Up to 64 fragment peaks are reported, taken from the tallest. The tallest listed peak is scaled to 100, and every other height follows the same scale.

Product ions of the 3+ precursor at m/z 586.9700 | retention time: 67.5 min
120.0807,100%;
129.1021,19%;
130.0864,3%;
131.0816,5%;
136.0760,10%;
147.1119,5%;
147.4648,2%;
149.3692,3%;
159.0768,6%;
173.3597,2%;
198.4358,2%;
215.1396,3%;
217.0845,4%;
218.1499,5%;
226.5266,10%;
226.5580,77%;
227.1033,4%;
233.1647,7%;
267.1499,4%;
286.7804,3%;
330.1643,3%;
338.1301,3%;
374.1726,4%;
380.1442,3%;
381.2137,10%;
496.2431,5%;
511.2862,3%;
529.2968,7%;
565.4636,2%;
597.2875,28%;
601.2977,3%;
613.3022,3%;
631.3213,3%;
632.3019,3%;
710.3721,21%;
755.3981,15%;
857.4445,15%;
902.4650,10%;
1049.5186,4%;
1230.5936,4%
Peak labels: imm. F 120.08, y1-18 129.10, y1-17 130.09, a2 131.08, imm. Y 136.08, y1 147.11, b2 159.08, IT internal 215.14, y2 218.15, EP internal 227.10, ITD internal 330.16, PEF internal 374.17, TDY internal 380.14, y3 381.21, y4 496.24, b5-18 511.29, b5 529.30, y5 597.29, y6 710.37, b7 755.40, y7 857.44, b8 902.47, b9 1049.52, y10 1230.59
Possible sequences:
  ASLKEPEFFITDYAK (near certain, 99%)
Formula: C83H123N17O25
Theoretical neutral mass: 1757.8876 Da
Mass error: +0.3 ppm
Intensity explained: 69%
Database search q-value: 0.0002
Observed mass: 1757.888 Da
Order not shown by the fragments: A1-S2, L3-E5, P6-E7

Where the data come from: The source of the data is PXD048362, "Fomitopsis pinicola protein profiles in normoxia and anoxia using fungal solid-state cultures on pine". The sample comes from Fomitopsis pinicola. The protease here was trypsin. Analysis was carried out on Orbitrap Exploris 480.